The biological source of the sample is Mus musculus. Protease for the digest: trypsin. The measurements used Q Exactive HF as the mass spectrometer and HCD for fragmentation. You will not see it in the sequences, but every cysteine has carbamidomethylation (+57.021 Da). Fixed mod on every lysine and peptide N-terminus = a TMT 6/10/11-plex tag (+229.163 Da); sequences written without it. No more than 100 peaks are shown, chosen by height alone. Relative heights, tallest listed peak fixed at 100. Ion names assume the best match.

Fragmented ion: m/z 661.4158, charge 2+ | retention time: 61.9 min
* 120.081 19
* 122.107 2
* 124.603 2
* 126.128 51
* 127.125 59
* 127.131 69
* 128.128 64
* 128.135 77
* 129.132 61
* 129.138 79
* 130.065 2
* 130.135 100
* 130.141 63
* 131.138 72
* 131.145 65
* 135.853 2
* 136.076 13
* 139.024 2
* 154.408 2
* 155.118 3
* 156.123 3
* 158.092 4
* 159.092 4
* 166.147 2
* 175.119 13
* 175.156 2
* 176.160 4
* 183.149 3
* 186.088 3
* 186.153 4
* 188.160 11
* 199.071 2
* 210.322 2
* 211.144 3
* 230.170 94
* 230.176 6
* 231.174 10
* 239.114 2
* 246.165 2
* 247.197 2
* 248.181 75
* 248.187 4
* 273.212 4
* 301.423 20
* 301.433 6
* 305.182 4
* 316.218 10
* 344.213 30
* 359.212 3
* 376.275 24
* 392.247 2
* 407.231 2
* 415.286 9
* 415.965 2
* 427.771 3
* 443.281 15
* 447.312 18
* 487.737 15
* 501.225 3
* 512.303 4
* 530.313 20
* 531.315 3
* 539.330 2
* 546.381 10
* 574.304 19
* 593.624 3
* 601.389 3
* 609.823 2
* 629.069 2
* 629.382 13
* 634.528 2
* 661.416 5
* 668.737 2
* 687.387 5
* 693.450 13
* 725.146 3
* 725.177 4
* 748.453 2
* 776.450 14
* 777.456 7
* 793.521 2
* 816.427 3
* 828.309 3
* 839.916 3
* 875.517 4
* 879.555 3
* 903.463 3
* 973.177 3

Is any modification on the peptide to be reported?
The answer is no.

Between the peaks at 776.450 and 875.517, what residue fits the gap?
They sit 99.067 apart, and that matches valine (V) (residue mass 99.068).

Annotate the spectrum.
tag reporter = 130.135, whole tag = 230.170, tag reporter = 129.138, tag reporter = 128.135, tag reporter = 131.138, tag reporter = 127.131, tag reporter = 131.145, tag reporter = 128.128, tag reporter = 130.141, tag reporter = 129.132, tag reporter = 127.125, tag reporter = 126.128, b1 = 344.213, y1 = 376.275, b3 = 530.313, immonium F = 120.081, y2 = 447.312, b2 = 443.281, b5 = 776.450, y4 = 693.450, b4 = 629.382, a1 = 316.218, whole tag M+1 = 231.174, y3 = 546.381, a2 = 415.286, b5 M+1 = 777.456, precursor 2+ = 661.416, b3-H2O = 512.303, b6 = 875.517, a4 = 601.389, b3 M+1 = 531.315, y6 = 879.555, a5 = 748.453

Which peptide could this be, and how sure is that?
#1 NVSVFVAK [99%]

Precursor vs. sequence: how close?
The deviation from the calculated m/z of 661.4158 is -0.1 ppm.

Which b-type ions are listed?
b1, b2, b3, b4, b5 and b6.

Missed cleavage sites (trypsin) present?
Missed cleavages: none.